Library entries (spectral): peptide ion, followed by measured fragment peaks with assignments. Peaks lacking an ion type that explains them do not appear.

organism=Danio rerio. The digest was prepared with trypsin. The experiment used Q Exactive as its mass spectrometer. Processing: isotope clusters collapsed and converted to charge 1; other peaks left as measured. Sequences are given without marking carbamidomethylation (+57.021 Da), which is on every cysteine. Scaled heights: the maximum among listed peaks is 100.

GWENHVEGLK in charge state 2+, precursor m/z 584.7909
102.06; 27 = E immonium
110.07; 56 = H immonium
129.10; 91 = y1-H2O
130.09; 54 = y1-NH3
147.11; 100 = y1
216.11; 46 = a2
244.11; 49 = b2
260.20; 17 = y2
317.22; 16 = y3
446.26; 19 = y4
545.33; 8 = y5
576.28; 17 = parent-NH3^2
796.43; 21 = y7
907.45; 12 = y8-H2O
908.44; 8 = y8-NH3
925.46; 47 = y8
1168.57; 72 = parent
Posterior probability: 0.99

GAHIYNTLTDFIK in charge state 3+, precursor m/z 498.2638
101.07; 8 = a2
110.07; 51 = H immonium
120.08; 100 = F immonium
129.10; 42 = y1-H2O
130.09; 31 = y1-NH3
136.08; 66 = Y immonium
147.11; 48 = y1
248.11; 10 = b3-H2O
260.20; 25 = y2
266.12; 51 = b3
351.21; 9 = a4
364.15; 48 = int(TDF)
370.18; 10 = b7-H2O^2
379.21; 30 = b4
407.26; 24 = y3
477.23; 8 = int(LTDF)
514.28; 12 = a5
522.29; 21 = y4
542.27; 11 = b5
623.34; 92 = y5
656.31; 19 = b6
736.42; 19 = y6
739.34; 18 = b7-H2O
757.36; 25 = b7
Posterior probability: 0.99